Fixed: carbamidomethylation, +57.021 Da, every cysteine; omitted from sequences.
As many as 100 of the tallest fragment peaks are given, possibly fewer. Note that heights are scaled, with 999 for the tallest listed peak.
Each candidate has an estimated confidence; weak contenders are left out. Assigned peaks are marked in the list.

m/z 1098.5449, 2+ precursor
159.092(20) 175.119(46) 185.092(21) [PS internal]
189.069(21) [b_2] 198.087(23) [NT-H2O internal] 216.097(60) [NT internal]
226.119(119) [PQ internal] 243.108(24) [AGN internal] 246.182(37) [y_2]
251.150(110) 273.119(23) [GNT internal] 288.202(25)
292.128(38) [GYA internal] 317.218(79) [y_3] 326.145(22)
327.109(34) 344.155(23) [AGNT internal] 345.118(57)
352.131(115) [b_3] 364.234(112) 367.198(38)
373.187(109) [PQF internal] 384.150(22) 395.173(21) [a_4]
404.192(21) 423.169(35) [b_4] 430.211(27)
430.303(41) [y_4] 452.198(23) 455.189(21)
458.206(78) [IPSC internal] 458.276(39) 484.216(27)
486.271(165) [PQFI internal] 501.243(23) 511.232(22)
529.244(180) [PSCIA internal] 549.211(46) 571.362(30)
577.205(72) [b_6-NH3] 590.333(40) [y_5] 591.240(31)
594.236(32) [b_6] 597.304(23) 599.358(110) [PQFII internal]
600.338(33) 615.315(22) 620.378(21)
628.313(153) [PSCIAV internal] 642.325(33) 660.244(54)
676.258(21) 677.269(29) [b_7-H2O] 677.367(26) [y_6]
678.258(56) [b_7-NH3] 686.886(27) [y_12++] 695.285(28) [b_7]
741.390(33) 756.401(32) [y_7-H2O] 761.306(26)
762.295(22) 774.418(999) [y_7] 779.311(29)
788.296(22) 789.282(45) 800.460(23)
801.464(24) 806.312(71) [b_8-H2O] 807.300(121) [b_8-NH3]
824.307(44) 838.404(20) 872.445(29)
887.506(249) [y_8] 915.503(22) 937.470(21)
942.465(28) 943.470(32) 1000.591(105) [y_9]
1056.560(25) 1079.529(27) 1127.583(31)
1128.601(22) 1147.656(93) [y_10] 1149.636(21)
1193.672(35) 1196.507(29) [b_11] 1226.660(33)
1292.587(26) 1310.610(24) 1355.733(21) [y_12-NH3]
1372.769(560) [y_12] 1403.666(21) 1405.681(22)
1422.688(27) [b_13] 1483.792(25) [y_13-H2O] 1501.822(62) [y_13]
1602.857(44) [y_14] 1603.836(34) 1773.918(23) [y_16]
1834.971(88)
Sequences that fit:
1) MGYAGNTEPQFIIPSCIAVK: 99%
Modified residues: only the fixed ones | Precursor mass error: -0.1 ppm | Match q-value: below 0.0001 | From protein: Actin-related protein 3 (DPMN_061012, A0A9D4C722) | Location: 19-38 | Taxon: Dreissena polymorpha | Residues the ladder does not order: M1-G2, G5-N6, P9-Q10, V19-K20

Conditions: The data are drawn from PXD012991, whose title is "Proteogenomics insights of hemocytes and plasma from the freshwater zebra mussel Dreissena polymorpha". This sample is of Dreissena polymorpha origin. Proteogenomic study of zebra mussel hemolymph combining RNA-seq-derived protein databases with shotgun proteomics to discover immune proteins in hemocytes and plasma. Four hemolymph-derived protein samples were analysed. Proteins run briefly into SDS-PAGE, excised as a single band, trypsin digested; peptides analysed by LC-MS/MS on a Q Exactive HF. Proteins were digested with trypsin.